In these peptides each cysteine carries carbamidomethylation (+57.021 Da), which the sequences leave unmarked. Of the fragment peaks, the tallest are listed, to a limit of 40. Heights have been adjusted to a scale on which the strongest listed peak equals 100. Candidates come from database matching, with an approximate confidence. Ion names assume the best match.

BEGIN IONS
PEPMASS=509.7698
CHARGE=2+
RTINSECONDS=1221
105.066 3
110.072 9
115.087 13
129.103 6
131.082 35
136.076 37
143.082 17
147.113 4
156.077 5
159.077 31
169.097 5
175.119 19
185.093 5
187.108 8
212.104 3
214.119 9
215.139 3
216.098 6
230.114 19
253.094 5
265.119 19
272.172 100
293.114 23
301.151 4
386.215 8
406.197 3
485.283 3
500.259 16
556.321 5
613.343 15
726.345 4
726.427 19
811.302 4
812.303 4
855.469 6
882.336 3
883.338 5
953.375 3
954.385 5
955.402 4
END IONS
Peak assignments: y1 +R = 175.119 | y4 +SHT = 500.259 | y5 +L = 613.343 | y6 +L = 726.427 | y7 +E = 855.469 | b2 +YE = 293.114 | b3 +L = 406.197 | a2 = 265.119 | Imm-H = 110.072 | Imm-Y = 136.076
Peptide candidates:
1. YELLSHTR | 0.99
Modified residues: none; Chemical formula: C45H71N13O14; Calculated mass: 1017.5243 Da; Explained intensity: 33%; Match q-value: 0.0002; Protein match: UPF0182 protein Rv3193c (Rv3193c, P9WFL3); Position in protein: 232-239; Taxon: Mycobacterium tuberculosis; Precursor neutral mass: 1017.525 Da; Order taken from the database: S5-T7

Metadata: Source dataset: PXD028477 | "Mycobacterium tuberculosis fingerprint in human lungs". Species in the dataset: Homo sapiens and Mycobacterium tuberculosis H37Rv. EBC lyophilised; 35 µg protein in 5% SDS, TCEP/chloroacetamide, S-Trap trypsin digestion; nanoLC C18 50 cm, 60 min gradient, Q Exactive HF-X DDA top12 HCD; Mascot search against human and M. tuberculosis H37Rv. Recorded for this sample: material: exhaled breath condensate; extract: total protein, trypsin digest. Proteolytic enzyme: trypsin. Data acquired on Q Exactive HF-X.